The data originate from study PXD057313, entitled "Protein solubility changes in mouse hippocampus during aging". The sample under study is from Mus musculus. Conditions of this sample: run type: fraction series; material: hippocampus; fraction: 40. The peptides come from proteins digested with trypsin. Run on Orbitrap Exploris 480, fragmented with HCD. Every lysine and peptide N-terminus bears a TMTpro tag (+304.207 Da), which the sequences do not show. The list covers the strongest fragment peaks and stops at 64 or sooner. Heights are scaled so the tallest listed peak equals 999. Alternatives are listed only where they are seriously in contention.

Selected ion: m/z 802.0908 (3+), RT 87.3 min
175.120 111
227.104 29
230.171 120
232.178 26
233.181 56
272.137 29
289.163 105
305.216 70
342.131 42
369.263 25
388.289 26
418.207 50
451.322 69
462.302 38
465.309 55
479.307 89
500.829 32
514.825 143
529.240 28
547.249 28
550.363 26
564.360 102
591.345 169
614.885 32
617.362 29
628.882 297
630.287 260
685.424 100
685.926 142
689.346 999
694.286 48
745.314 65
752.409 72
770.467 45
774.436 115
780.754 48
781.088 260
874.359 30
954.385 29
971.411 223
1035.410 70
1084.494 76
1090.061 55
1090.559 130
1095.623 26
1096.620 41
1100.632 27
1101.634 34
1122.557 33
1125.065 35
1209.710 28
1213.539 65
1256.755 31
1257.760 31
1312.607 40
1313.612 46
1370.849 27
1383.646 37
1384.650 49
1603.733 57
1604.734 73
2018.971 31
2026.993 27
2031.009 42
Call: KGYAVELPEDM[+15.9949]EENR
Probability: 90%
Formula: C91[13C]14H168N22[15N]4O35S
Calculated mass: 2403.2237 Da
Precursor mass error: +11.2 ppm
Intensity explained: 49%
Backbone bonds with an ion: 11 of 14
From protein: Tudor and KH domain-containing protein (Tdrkh, Q80VL1)
Residues: 489-503
Protein's organism: Mus musculus
Neutral mass: 2403.251 Da
Residues the ladder does not order: G2-Y3, P8-D10
Interpreted peaks:
628.882 b6²⁺
630.287 y5-CH4SO
971.411 y8-CH4SO
514.825 b4²⁺
685.926 b7²⁺ M+1
175.120 y1
289.163 y2
564.360 b5²⁺
685.424 b7²⁺
479.307 b3²⁺
1084.494 y9-CH4SO
1604.734 y14-CH4SO M+1
305.216 intact tag
1035.410 y8
745.314 y6-CH4SO
1213.539 y10-CH4SO
1603.733 y14-CH4SO
418.207 y3
1384.650 y12-CH4SO M+1
694.286 y5
780.754 p-CH4SO³⁺
1313.612 y11-CH4SO M+1
342.131 internal PED
1312.607 y11-CH4SO
1383.646 y12-CH4SO
1257.760 b6 M+1
1256.755 b6
874.359 y7-CH4SO
272.137 y2-NH3
529.240 y4-H2O
547.249 y4
369.263 b1²⁺